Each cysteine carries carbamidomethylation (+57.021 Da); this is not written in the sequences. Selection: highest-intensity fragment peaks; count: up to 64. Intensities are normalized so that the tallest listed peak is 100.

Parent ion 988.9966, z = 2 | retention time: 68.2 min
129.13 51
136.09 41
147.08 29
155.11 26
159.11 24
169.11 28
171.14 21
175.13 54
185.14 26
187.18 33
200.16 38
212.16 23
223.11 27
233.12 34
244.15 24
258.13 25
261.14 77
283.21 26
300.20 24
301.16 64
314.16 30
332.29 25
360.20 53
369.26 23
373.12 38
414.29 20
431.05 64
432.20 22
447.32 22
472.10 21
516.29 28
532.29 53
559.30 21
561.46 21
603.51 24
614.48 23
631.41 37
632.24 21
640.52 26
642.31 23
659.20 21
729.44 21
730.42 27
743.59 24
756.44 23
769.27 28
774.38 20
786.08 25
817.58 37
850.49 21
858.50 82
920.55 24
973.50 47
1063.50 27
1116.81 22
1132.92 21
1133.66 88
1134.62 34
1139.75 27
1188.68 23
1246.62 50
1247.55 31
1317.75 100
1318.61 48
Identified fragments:
129.13: b2
136.09: immonium Y
175.13: y1
200.16: b3
283.21: b4-18
301.16: b4
532.29: y6
631.41: y7
642.31: b7-18
730.42: y8
858.50: y10
973.50: y11
1133.66: y12
1134.62: y12 isotope
1246.62: y13
1317.75: y14
1318.61: y14 isotope
Rank 1: AGATPYVALCDGAVVGGGSVR
ID confidence: firm
PTMs: only the fixed ones | Chemical formula: C84H137N25O28S | Calculated monoisotopic mass: 1975.9786 Da | Bonds covered: 12 of 20 | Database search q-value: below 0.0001 | Protein: Acetyltransferase, GNAT family (MSMEI_0973, I7FF19) | Protein positions: 189-209 | Residues whose order the peaks leave open: A1-G2, P5-V7, G12-A13, G16-V20

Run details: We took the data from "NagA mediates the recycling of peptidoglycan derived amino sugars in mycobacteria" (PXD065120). The sample derives from Mycolicibacterium smegmatis. Whole-cell proteomics of Mycobacterium smegmatis wild type and a nagA deletion mutant grown in 7H9 medium to mid-exponential phase. The study asks how loss of the GlcNAc-6-P deacetylase NagA changes cell wall related protein abundance. Sample details: material: whole cells; medium: Middlebrook 7H9; time: mid-exponential phase (OD600 0.8); genotype: wild type. The protein sample was treated with trypsin for digestion. Instrument = Orbitrap Fusion. MS2 resolution: low (0.5 m/z tolerance).